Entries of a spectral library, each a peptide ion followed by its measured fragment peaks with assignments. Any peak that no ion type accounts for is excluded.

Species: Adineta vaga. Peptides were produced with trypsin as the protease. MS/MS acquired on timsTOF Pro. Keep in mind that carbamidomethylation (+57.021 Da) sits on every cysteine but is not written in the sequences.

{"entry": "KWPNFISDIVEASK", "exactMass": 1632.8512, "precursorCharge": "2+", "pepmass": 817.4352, "peakList": [[298.155, 5, "b2-17"], [315.181, 5, "b2"], [359.174, 2, "int. PNF"], [434.220, 2, "y4"], [646.381, 3, "y6"], [848.440, 5, "y8"], [961.522, 5, "y9"], [988.488, 2, "b8"], [1108.587, 4, "y10"], [1301.664, 2, "y12-18"], [1302.661, 2, "y12-17"], [1319.685, 30, "y12"], [1505.759, 13, "y13"], [1633.859, 100, "precursor"]]}
Assignment confidence: 99%

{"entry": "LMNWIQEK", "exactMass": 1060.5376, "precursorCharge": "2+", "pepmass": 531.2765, "peakList": [[217.137, 8, "a2"], [276.155, 3, "y2"], [300.173, 3, "int. WI"], [301.129, 7, "int. NW"], [359.177, 9, "b3"], [386.204, 5, "y3-18"], [387.188, 14, "y3-17"], [404.214, 25, "y3"], [428.232, 5, "int. WIQ"], [432.170, 4, "int. MNW"], [517.298, 29, "y4"], [545.254, 8, "b4"], [641.308, 4, "b5-17"], [686.352, 3, "y5-17"], [703.381, 25, "y5"], [800.393, 20, "y6-17"], [817.419, 100, "y6"], [948.458, 46, "y7"]]}
Assignment confidence: 99%